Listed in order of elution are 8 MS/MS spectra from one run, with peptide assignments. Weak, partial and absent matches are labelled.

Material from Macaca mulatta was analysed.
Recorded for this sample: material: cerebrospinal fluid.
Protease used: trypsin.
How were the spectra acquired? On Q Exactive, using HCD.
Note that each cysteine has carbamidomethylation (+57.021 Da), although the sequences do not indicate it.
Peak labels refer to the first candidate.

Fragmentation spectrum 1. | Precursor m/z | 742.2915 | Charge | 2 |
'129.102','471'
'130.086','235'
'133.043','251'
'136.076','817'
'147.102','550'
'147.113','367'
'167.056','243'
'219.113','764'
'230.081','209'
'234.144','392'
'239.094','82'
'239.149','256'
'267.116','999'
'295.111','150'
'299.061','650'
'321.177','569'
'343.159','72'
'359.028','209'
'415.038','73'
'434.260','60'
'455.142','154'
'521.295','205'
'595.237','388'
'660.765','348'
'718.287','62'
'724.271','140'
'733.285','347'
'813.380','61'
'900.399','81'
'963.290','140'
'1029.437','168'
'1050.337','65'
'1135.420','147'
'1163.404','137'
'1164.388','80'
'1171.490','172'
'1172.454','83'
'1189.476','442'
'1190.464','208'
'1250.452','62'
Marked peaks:
- y1 +K, 147.113
- y2 +S, 234.144
- y3 +S, 321.177
- y4 +I, 434.260
- y5 +S, 521.295
- y8 +NQD[+21.9819], 900.399
- y9 +E, 1029.437
- y10 +C, 1189.476
- y10^2+, 595.237
- y11^2+ +M, 660.765
- b2 +YM, 295.111
- b3 +C, 455.142
- b7, 963.290
- b8 +S, 1050.337
- b9 +I, 1163.404
- b10 +S, 1250.452
- y1-H2O, 129.102
- y1-NH3, 130.086
- y10-NH3, 1172.454
- a2, 267.116
- a9, 1135.420
- prec-H2O^2+, 733.285
- immonium C(cam), 133.043
- immonium Y, 136.076
Candidate: YMCENQDSISSK plus a sodium ion in place of a proton (+21.982 Da), site not determined (strong)

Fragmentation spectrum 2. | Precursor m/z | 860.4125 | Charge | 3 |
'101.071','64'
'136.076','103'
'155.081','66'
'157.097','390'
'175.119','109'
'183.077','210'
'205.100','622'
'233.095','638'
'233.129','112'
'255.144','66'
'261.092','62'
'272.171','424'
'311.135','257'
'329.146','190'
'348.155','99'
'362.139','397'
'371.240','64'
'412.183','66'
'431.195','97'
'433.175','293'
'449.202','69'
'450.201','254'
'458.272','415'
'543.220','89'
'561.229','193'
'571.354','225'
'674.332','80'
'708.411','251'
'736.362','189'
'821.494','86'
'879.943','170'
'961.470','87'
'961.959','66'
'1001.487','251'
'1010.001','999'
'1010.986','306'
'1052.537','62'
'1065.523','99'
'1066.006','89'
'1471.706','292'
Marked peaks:
- y1 +R, 175.119
- y2 +P, 272.171
- y3 +V, 371.240
- y4 +S, 458.272
- y5 +L, 571.354
- y6 +H, 708.411
- y7 +L, 821.494
- y13, 1471.706
- y13^2+, 736.362
- y16^2+ +STV, 879.943
- y17^2+ +Y, 961.470
- y18^2+ +P, 1010.001
- b2 +TM, 233.095
- b3 +E, 362.139
- b4 +A, 433.175
- b5 +Q, 561.229
- y2-NH3, 255.144
- y18-NH3^2+, 1001.487
- y19-NH3^2+, 1065.523
- b5-H2O, 543.220
- a2, 205.100
- VG internal, 157.097
- ME internal, 261.092
- EAQ-H2O internal, 311.135
- EAQ internal, 329.146
- PYS internal, 348.155
- PYST internal, 449.202
- immonium Q, 101.071
- immonium Y, 136.076
Candidate: TMEAQPYSTVGN[+0.9840]SNNYLHLSVPR (very weak); TMEAQPYSTVGNSNN[+0.9840]YLHLSVPR (very weak); TMEAQPYSTVGNSN[+0.9840]NYLHLSVPR (very weak)
Positional isomers that this scan does not fully resolve.

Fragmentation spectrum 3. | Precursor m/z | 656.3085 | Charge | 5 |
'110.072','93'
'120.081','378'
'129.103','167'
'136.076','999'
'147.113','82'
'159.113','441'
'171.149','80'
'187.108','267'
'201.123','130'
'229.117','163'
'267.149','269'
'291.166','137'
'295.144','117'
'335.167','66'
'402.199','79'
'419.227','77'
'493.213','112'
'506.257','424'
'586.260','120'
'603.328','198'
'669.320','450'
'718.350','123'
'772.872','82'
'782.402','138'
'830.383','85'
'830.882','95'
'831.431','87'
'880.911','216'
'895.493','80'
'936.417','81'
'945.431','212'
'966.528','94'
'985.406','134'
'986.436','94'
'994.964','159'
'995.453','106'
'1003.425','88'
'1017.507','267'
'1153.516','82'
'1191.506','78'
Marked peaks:
- y1 +K, 147.113
- y3 +GS, 291.166
- y4 +Q, 419.227
- y5 +S, 506.257
- y6 +Y, 669.320
- y6^2+, 335.167
- y7 +L, 782.402
- y8 +L, 895.493
- y9 +A, 966.528
- y13^2+, 772.872
- y14^2+ +D, 830.383
- y15^2+ +T, 880.911
- y16^2+ +E, 945.431
- y17^2+ +V, 994.964
- b9, 1003.425
- y1-H2O, 129.103
- y4-NH3, 402.199
- y16-H2O^2+, 936.417
- b9-H2O, 985.406
- b9-H2O^2+, 493.213
- b11-H2O^2+, 586.260
- SV-CO internal, 159.113
- SV internal, 187.108
- VE-CO internal, 201.123
- VE internal, 229.117
- immonium H, 110.072
- immonium Y, 136.076
- y14^2+ iso1, 830.882
Candidate: SPHWGSTYSVSVVETDYDHYALLYSQGSK with an M+1 precursor (very strong)

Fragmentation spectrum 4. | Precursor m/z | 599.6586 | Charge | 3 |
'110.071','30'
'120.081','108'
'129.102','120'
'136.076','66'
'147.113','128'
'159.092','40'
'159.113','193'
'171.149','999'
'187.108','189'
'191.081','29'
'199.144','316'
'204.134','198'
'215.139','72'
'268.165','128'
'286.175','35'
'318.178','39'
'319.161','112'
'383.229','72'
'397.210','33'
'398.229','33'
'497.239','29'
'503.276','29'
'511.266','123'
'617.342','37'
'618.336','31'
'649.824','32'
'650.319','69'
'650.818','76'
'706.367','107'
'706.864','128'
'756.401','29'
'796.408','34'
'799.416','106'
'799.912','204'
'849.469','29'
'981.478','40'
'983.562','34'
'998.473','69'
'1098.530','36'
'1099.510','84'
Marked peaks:
- y1 +K, 147.113
- y2 +G, 204.134
- y3 +N[+0.9840], 319.161
- y8, 998.473
- y9 +T, 1099.510
- y11^2+ +TV, 650.319
- y12^2+ +L, 706.864
- y13^2+ +V, 756.401
- y14^2+ +S, 799.912
- b2 +VV, 199.144
- b3 +S, 286.175
- y1-H2O, 129.102
- y2-NH3, 187.108
- b3-H2O, 268.165
- a2, 171.149
- LT internal, 215.139
- immonium H, 110.071
- immonium W, 159.092
- y11^2+ iso1, 650.818
Candidate: VVSVLTVTHQDWLN[+0.9840]GK (strong)

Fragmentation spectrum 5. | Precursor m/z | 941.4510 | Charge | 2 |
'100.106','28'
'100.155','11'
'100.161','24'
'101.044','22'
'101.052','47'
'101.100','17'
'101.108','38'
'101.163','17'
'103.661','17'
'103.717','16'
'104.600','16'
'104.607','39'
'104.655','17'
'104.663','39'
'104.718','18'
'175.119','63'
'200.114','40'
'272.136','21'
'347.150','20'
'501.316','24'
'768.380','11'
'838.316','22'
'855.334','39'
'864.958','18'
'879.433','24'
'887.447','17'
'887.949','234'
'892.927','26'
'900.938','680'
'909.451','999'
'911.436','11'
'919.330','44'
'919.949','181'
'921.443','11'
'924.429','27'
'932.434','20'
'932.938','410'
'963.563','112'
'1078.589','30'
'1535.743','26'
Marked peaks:
- y1 +R, 175.119
- y4 +VLN, 501.316
- y8, 963.563
- y9 +D, 1078.589
- y13, 1535.743
- y13^2+, 768.380
- b1 +[+43.0058]-R, 200.114
- b2 +M[+15.9949], 347.150
- y2-NH3, 272.136
- prec-CH4SO^2+, 909.451
- prec-NH3^2+, 932.938
Candidate: [+43.0058]-RM[+15.9949]PCAEDYLSVVLNR (weak)

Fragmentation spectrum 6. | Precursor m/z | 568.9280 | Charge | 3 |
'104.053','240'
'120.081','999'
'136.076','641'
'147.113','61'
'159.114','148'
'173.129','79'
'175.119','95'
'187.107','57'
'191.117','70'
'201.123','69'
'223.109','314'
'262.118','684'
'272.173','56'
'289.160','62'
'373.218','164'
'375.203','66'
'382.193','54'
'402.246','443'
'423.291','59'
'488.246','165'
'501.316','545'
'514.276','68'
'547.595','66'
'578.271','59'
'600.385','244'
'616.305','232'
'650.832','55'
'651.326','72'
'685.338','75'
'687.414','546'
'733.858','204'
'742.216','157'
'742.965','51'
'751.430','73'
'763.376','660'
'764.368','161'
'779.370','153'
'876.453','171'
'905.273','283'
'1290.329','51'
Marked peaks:
- y1 +R, 175.119
- y2 +N, 289.160
- y3 +L, 402.246
- y4 +V, 501.316
- y5 +V, 600.385
- y6 +S, 687.414
- y11^2+, 650.832
- y13^2+ +PC, 779.370
- b6, 742.216
- b7 +Y, 905.273
- prec-CH4SO^3+, 547.595
- SV-CO internal, 159.114
- LS-CO internal, 173.129
- SV internal, 187.107
- LS internal, 201.123
- immonium M, 104.053
- immonium Y, 136.076
Candidate: M[+15.9949]PCAEDYLSVVLNR with a sodium ion in place of a proton (+21.982 Da) (unlocalised) (strong)

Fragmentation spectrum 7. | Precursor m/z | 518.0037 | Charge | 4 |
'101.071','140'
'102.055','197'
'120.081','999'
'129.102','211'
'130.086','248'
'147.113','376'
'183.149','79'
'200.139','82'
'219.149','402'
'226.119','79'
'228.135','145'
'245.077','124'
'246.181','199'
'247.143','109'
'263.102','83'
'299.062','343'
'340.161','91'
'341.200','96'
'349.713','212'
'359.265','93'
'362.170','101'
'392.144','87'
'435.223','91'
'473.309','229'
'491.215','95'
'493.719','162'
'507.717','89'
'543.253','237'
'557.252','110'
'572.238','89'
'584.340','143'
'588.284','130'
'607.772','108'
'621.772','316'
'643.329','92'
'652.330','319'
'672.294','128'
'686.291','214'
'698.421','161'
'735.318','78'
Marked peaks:
- y1 +K, 147.113
- y2 +V, 246.181
- y3 +L, 359.265
- y4 +N, 473.309
- y6 +PQ, 698.421
- y6^2+, 349.713
- y11^2+, 652.330
- b2 +VF, 247.143
- b3 +D, 362.170
- b4 +E, 491.215
- y1-H2O, 129.102
- y1-NH3, 130.086
- y5-NH3, 584.340
- y6-NH3^2+, 341.200
- y11-H2O^2+, 643.329
- a2, 219.149
- NL-CO internal, 200.139
- QP internal, 226.119
- NL internal, 228.135
- DE internal, 245.077
- FD internal, 263.102
- PQN internal, 340.161
- FDE internal, 392.144
- immonium Q, 101.071
- immonium E, 102.055
- immonium F, 120.081
Candidate: VFDEFQPLVEEPQNLVK + a calcium ion in place of two protons (+37.947 Da) (site open) (strong)

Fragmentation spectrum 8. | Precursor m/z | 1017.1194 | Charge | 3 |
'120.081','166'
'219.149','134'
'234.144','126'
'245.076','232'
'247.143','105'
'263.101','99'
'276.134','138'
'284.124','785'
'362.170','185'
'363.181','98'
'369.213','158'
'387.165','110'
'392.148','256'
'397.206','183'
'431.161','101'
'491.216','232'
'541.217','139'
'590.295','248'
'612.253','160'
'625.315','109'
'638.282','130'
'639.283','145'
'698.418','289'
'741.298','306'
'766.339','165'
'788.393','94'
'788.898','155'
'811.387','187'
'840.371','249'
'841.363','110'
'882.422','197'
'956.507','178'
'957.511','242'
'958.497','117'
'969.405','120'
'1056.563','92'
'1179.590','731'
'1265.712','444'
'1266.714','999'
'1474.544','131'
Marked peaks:
- y2 +SK, 234.144
- y3 +E, 363.181
- y5 +YV, 625.315
- y7 +AD, 811.387
- y8 +A, 882.422
- y11 +PSL, 1179.590
- y11^2+, 590.295
- y15^2+, 788.393
- b4, 541.217
- b5 +A, 612.253
- b6 +E, 741.298
- b7 +V, 840.371
- b8 +E, 969.405
- b12, 1474.544
- PAD internal, 284.124
- PSLA internal, 369.213
- PADL internal, 397.206
- M[+15.9949]PAD internal, 431.161
- y15^2+ iso1, 788.898
Candidate: [+43.0058]-SHCLAEVENDEM[+15.9949]PADLPSLAADYVESK (very weak)